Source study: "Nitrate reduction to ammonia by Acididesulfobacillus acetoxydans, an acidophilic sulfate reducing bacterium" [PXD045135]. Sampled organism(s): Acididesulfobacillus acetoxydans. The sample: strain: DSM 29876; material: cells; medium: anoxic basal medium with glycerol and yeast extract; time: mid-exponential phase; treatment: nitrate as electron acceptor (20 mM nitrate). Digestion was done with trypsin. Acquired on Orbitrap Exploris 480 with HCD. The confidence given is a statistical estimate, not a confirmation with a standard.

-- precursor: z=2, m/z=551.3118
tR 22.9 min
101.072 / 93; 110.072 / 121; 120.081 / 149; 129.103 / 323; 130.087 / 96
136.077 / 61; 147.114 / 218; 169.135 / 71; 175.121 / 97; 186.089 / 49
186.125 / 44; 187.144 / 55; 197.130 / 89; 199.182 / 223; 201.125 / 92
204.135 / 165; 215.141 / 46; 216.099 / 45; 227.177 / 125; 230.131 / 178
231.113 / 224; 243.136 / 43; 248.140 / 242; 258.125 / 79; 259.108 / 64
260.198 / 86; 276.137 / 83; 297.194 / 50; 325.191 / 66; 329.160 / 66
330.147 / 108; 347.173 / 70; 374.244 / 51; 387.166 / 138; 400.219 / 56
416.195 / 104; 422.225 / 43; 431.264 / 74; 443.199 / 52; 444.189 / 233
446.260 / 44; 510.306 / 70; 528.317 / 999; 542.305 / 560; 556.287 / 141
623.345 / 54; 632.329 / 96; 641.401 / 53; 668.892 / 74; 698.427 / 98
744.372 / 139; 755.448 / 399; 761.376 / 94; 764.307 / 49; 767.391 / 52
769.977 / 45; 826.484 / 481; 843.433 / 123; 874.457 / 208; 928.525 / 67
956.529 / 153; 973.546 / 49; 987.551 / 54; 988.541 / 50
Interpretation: QFAGGLPGGLGK
Chance of being right: 0.99
Bond coverage: 10 of 11
Source protein: Signal recognition particle protein (ffh, A0A8S0XCP6)
Observed mass: 1100.609 Da
Residues whose order the peaks leave open: G9-L10
Ions assigned: 147.114 -> y_1, 204.135 -> y_2, 374.244 -> y_4, 431.264 -> y_5, 528.317 -> y_6, 641.401 -> y_7, 698.427 -> y_8, 755.448 -> y_9, 826.484 -> y_10, 973.546 -> y_11, 276.137 -> b_2, 347.173 -> b_3, 129.103 -> y_1-H2O, 130.087 -> y_1-NH3, 186.125 -> y_2-H2O, 956.529 -> y_11-NH3, 258.125 -> b_2-H2O, 259.108 -> b_2-NH3, 329.160 -> b_3-H2O, 330.147 -> b_3-NH3, 387.166 -> b_4-NH3, 443.199 -> b_5-H2O, 444.189 -> b_5-NH3, 556.287 -> b_6-H2O, 767.391 -> b_9-H2O, 101.072 -> a_1, 248.140 -> a_2, 542.305 -> prec-H2O(2+), 186.089 -> int. AGG, 325.191 -> int. GGLP, 120.081 -> imm(F)
Likely also present: LLLEEGGEIK [z=2] - 227.177 -> b_2, 260.198 -> y_2, 446.260 -> y_4, 632.329 -> y_6, 761.376 -> y_7, 874.457 -> y_8